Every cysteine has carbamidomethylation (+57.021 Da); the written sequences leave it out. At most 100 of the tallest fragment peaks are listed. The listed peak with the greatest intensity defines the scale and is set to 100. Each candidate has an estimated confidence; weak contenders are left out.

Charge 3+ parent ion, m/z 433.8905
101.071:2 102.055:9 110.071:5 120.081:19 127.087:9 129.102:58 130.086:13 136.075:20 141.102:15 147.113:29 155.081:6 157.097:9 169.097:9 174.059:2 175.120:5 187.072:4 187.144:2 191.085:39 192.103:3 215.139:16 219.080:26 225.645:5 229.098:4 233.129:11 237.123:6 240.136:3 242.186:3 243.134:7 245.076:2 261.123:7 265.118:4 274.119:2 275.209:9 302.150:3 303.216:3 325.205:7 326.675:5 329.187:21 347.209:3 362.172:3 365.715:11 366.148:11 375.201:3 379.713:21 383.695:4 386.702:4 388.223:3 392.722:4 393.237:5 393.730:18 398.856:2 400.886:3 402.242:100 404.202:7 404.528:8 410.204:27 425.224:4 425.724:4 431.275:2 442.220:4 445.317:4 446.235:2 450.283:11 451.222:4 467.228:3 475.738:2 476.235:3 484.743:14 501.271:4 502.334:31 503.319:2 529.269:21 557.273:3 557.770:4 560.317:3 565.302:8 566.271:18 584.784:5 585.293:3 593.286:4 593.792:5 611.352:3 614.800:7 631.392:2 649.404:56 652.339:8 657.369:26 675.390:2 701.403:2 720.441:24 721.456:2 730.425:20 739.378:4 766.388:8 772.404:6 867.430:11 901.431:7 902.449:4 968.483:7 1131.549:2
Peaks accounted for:
101.07	immonium Q
102.06	immonium E
175.12	y1+
215.14	a2+
243.13	b2+
303.22	y2+
329.19	y5++
386.70	y6++
431.28	y3+
442.22	y7-H2O++
451.22	y7++
529.27	y9++
560.32	y4+
584.78	y10-H2O++
593.79	y10++
657.37	y5+
772.40	y6+
901.43	y7+
Suggested sequence: LEGVEDPEQKR
Posterior probability: 90%
Modified residues: none
Formula: C54H90N16O21
Theoretical neutral mass: 1298.6466 Da
Precursor error: +2.3 ppm
Bonds covered: 9 of 10
Observed mass: 1298.650 Da
Order not shown by the fragments: G3-V4
Another precursor seems to contribute: APYTTNSDFRK (3+, m/z 433.88): y1+ 147.11, b2+ 169.10, y3+ 450.28, y5+ 652.34, y6+ 766.39, y7+ 867.43, y8+ 968.48, y9+ 1131.55

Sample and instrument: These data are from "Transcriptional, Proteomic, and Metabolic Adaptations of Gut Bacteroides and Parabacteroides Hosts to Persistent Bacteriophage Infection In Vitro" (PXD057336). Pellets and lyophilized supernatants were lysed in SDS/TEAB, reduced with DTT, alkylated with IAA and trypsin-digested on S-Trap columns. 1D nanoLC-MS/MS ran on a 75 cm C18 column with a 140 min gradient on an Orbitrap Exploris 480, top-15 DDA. Proteolysis was carried out with trypsin. MS instrument: Orbitrap Exploris 480 | fragmentation: HCD.